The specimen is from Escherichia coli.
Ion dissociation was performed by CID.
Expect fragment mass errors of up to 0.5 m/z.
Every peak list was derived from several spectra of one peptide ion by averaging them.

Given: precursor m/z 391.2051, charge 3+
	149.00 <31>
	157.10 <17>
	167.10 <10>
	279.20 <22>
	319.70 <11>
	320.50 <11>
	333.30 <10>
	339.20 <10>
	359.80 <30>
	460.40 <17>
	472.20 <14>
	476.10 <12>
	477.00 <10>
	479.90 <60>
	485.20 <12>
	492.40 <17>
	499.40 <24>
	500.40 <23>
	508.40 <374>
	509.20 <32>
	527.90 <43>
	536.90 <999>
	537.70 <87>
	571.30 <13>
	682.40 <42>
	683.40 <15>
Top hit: VGGPTYHWVR (confident, 99%)
Molecular formula: C55H78N16O13 | Explained intensity: 77% | Cleavages seen: 3 of 9 | Protein match: Lysophospholipase L2 (pldB, P07000) | Protein positions: 233-242 | Order taken from the database: P4-R10
Assigned peaks: 279.20 (b6-H2O++) | 479.90 (y7++) | 508.40 (y8++) | 527.90 (y9-H2O++) | 536.90 (y9++)